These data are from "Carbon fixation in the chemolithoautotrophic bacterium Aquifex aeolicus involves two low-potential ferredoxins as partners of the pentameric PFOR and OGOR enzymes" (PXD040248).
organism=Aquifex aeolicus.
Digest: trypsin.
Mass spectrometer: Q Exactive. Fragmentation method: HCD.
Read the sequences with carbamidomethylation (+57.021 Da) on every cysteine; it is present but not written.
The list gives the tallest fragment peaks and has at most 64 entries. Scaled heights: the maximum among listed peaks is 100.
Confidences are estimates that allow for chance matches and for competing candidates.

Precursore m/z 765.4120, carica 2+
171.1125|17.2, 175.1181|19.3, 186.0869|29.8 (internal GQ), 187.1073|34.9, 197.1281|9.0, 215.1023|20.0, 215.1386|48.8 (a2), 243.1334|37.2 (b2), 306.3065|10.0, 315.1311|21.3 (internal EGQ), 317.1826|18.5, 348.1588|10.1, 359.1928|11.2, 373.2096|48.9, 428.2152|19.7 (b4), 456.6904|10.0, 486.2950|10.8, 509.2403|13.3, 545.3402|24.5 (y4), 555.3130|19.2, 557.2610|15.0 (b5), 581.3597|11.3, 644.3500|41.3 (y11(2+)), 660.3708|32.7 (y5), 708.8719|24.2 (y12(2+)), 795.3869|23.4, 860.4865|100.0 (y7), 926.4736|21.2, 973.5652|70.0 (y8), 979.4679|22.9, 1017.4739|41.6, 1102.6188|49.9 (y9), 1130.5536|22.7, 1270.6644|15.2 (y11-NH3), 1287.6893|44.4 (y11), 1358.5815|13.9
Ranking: {"LEGQEISIDELRK": 0.99}
Calculated mass: 1528.8097 Da | Source protein: Elongation factor G (fusA, O66428) | Observed mass: 1528.809 Da | Specificity: one end was not made by the enzyme